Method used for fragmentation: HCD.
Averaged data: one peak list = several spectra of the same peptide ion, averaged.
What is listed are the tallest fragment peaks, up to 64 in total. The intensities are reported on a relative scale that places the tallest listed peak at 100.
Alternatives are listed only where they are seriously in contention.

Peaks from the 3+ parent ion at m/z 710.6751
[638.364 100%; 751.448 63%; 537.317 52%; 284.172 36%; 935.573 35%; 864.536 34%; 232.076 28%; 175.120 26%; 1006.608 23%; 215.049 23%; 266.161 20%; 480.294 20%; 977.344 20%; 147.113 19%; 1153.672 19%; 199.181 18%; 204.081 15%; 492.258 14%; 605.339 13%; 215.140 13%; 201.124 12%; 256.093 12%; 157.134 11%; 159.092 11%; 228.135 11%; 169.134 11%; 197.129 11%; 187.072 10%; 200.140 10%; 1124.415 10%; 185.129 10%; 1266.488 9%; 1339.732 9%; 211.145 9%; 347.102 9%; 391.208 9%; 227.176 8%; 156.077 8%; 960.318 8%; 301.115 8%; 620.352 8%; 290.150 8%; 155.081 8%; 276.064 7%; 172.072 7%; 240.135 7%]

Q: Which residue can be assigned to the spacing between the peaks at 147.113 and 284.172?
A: Difference 137.059, in line with histidine (H) (residue mass 137.059).

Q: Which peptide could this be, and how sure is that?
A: {"AC[Carbamidomethyl]DGC[Carbamidomethyl]LNGEFAALITGPVHK": 0.99}

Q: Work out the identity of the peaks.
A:
| m/z | ion |
|---|---|
| 147.113 | y1 |
| 284.172 | y2 |
| 480.294 | y4 |
| 537.317 | y5 |
| 638.364 | y6 |
| 751.448 | y7 |
| 864.536 | y8 |
| 935.573 | y9 |
| 1006.608 | y10 |
| 1153.672 | y11 |
| 1339.732 | y13 |
| 232.076 | b2 |
| 347.102 | b3 |
| 977.344 | b9 |
| 1124.415 | b10 |
| 1266.488 | b12 |
| 266.161 | y2-18 |
| 620.352 | y6-18 |
| 960.318 | b9-17 |
| 204.081 | a2 |
| 155.081 | internal-GP |
| 157.134 | internal-AL-28 |
| 169.134 | internal-PV-28 |
| 172.072 | internal-NG |
| 185.129 | internal-AL |
| 187.072 | internal-GE |
| 197.129 | internal-PV |
| 199.181 | internal-LI-28 |
| 200.140 | internal-LN-28 |
| 215.140 | internal-IT |
| 227.176 | internal-LI |
| 228.135 | internal-LN |
| 276.064 | internal-C[Carbamidomethyl]D |
| 290.150 | internal-FAA |
| 301.115 | internal-NGE |
| 391.208 | internal-GPVH |